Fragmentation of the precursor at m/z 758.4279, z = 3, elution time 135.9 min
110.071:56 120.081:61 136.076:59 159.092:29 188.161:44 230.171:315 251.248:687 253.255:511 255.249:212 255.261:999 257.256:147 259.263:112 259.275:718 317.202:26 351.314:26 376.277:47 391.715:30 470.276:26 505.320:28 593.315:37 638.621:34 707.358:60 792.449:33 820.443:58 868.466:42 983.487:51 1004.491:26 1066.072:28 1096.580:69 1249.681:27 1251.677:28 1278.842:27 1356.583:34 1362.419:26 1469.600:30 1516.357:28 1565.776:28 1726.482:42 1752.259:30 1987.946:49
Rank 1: [TMT6plex]-SFENIK[TMT6plex]LDFSEEK[TMT6plex]
Probability correct: 90%
Mods: a TMT 6/10/11-plex tag on the N-terminus, a TMT 6/10/11-plex tag on K6 and a TMT 6/10/11-plex tag on K13
Elemental formula: C95[13C]12H168N19[15N]3O31
Error: +2.6 ppm
Share of listed intensity explained: 17%
Bonds covered: 9 of 12
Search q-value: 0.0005
Precursor neutral mass: 2272.262 Da
Assigned peaks:
230.17	tag ion
1096.58	y7
120.08	imm. F
707.36	b4
820.44	b5
983.49	y6
376.28	y1
868.47	y5
593.32	b3
792.45	a5
505.32	y2
317.20	b1

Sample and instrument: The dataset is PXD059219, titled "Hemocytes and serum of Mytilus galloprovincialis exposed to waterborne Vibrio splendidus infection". The analysed material came from Mytilus galloprovincialis. Experimental condition: run type: fraction series; material: hemocytes; tmt mix: 5 control and 5 Vibrio splendidus infected pools; fraction: high pH fraction 6. Digestion of the proteins employed trypsin. The measurements were made on LTQ Orbitrap Elite.